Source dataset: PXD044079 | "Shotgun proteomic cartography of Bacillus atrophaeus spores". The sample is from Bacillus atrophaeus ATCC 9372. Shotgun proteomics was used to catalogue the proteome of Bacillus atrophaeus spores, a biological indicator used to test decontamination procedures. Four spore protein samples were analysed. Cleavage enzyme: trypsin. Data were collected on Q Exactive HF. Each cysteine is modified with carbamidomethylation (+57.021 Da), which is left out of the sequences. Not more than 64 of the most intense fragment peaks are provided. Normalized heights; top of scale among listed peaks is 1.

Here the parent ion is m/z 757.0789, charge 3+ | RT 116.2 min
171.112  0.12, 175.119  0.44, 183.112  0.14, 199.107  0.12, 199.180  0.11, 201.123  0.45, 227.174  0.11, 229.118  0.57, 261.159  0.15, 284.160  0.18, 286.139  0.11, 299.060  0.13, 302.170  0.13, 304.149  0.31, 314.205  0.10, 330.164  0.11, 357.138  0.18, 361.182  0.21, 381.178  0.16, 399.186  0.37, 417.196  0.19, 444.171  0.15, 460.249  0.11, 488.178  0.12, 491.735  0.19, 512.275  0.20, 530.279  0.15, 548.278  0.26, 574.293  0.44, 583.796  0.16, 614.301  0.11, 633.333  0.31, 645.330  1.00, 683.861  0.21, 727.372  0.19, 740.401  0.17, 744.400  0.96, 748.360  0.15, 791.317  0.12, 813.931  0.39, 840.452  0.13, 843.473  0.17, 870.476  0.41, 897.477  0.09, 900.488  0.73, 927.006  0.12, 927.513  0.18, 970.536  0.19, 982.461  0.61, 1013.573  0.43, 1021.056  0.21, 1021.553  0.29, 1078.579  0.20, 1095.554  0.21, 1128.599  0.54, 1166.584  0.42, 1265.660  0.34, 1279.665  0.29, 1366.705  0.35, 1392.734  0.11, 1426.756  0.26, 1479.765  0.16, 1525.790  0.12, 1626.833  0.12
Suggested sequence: IDTSIIFITHDLGVVANVADR
Assignment confidence: very high
PTMs: none
Formula: C101H165N27O32
Error: +1.5 ppm
Bond coverage: 19 of 20
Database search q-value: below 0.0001
Source protein: Oligopeptide ABC transporter ATP-binding protein (BATR1942_03365, A0ABM5LUV5)
Protein positions: 205-225
Taxon: Bacillus atrophaeus
Peak annotations: 645.33 [y6+], 744.40 [y7+], 900.49 [y9+], 229.12 [b2+], 1128.60 [y11+], 201.12 [a2+], 175.12 [y1+], 574.29 [y5+], 1013.57 [y10+], 870.48 [y16++], 813.93 [y15++], 399.19 [b4-H2O+], 1366.71 [y13+], 1265.66 [y12+], 633.33 [y12++], 1021.55 [y19++ 13C], 1426.76 [b13+], 683.86 [y13++], 1021.06 [y19++], 361.18 [y3+], 1078.58 [y20++], 512.28 [b5-H2O+], 970.54 [y18++], 417.20 [b4+], 727.37 [y7-NH3+], 927.51 [y17++ 13C], 740.40 [y14++], 843.47 [y8+], 261.16 [IF internal], 530.28 [b5+], 302.17 [a3+], 927.01 [y17++], 171.11 [LG internal], 330.16 [b3+], 199.18 [II-CO internal], 286.14 [DLG internal], 227.17 [II internal], 460.25 [y4+], 314.21 [SII internal]